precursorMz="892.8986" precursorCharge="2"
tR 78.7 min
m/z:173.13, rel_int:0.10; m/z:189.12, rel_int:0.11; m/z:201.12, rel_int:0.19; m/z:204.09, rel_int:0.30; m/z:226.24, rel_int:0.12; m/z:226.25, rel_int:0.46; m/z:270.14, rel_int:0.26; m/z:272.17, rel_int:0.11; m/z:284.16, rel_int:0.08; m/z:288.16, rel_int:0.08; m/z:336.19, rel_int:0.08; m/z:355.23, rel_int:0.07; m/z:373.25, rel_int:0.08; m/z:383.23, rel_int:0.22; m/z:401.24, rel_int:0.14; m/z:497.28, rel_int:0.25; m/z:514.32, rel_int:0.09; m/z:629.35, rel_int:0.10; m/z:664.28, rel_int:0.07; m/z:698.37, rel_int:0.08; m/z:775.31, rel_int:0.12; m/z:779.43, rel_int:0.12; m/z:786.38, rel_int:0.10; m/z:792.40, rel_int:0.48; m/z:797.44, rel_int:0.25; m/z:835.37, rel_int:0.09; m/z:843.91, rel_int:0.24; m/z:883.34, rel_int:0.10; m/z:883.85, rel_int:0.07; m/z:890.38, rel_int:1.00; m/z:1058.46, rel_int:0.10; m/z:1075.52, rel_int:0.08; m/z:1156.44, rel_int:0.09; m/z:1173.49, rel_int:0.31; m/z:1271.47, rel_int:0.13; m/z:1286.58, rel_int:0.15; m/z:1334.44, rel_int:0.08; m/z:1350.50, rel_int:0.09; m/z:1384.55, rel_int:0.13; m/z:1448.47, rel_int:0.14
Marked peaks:
173.13,a2
201.12,b2
270.14,b3-H2O
272.17,y2
288.16,b3
373.25,a4
383.23,b4-H2O
401.24,b4
497.28,y4
514.32,b5
629.35,b6
664.28,y5
698.37,b7-H3PO4
775.31,y6-H2O
786.38,b14-H3PO4^2
792.40,y7-H3PO4
797.44,b8-H3PO4
835.37,b14^2
843.91,parent-H3PO4^2
890.38,y7
1156.44,y9
1173.49,y10-H3PO4
1271.47,y10
1286.58,y11-H3PO4
1384.55,y11
Assignment: VTSIIDS(ph)VPES(ph)PQRP
Assignment confidence: 99%
Formula: C70H119N19O31P2
Theoretical neutral mass: 1783.7795 Da
Mass error: +1.8 ppm
Matched intensity: 71%
Cleavages seen: 10 of 14
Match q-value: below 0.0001
Protein's organism: Arabidopsis thaliana
Precursor neutral mass: 1783.783 Da
Order taken from the database: V1-T2, S7-V8, P9-E10, P12-Q13

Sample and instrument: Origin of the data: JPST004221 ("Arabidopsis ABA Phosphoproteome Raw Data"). Species: Arabidopsis thaliana. The peptides come from proteins digested with trypsin. Instrument used: Q Exactive. Fragmentation used: HCD.